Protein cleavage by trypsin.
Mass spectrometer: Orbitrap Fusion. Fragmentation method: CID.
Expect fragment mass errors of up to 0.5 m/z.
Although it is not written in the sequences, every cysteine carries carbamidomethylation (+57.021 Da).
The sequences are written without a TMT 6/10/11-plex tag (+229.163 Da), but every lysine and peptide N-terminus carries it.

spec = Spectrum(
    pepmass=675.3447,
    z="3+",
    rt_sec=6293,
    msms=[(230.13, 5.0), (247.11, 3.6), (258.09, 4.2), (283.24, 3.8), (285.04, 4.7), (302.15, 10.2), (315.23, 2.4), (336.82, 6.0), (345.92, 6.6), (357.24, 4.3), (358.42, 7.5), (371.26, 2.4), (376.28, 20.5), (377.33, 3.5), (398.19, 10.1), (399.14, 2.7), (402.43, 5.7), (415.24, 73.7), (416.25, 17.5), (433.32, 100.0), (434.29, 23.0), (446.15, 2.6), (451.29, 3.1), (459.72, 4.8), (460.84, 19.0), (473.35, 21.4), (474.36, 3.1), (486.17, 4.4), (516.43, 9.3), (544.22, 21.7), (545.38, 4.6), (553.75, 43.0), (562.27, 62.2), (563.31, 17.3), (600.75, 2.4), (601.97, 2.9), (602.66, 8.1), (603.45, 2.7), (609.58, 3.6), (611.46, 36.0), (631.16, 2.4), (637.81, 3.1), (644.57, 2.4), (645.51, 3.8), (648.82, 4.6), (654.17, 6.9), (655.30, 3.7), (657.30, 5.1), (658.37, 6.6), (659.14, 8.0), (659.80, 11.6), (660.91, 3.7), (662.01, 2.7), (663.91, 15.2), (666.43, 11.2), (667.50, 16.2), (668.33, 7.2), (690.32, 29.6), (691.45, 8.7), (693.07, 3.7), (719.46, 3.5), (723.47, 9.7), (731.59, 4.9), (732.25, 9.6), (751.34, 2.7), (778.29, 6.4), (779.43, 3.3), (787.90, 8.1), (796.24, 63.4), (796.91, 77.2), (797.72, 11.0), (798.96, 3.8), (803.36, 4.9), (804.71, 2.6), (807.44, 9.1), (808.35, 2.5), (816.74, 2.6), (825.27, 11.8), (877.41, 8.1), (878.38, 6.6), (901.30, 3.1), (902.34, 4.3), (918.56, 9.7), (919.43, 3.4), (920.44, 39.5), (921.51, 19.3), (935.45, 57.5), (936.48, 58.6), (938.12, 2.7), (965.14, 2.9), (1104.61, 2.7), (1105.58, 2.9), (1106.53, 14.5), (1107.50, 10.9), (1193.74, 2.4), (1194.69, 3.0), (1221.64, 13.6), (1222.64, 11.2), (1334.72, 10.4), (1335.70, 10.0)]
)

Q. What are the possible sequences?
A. DTSCNLWDLQEGK
Reliability: 99%

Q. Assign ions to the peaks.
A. 433.32 -> y2 | 415.24 -> y2-H2O | 796.24 -> b11^2 | 562.27 -> y3 | 553.75 -> b7^2 | 920.44 -> b6 | 611.46 -> b8^2 | 690.32 -> y4 | 434.29 -> y2 M+1 | 376.28 -> y1 | 921.51 -> b6 M+1 | 460.84 -> b6^2 | 563.31 -> y3 M+1 | 1106.53 -> b7 | 1221.64 -> b8 | 825.27 -> b12^2 | 1222.64 -> b8 M+1 | 666.43 -> y9^2 | 1107.50 -> b7 M+1 | 1334.72 -> b9 | 1335.70 -> b9 M+1 | 918.56 -> y6 | 732.25 -> b10^2 | 807.44 -> b5 | 691.45 -> y4 M+1 | 459.72 -> y6^2 | 609.58 -> y8^2 | 377.33 -> y1 M+1 | 919.43 -> y6 M+1 | 1104.61 -> y7 | 446.15 -> b2 | 808.35 -> b5 M+1

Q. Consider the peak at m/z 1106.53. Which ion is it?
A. At m/z 1106.53: b7, corresponding to the first 7 residues (DTSCNLW), charge 1+.

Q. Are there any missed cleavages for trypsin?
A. No.

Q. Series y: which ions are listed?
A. y1, y2, y3, y4, y6, y7, y8 and y9.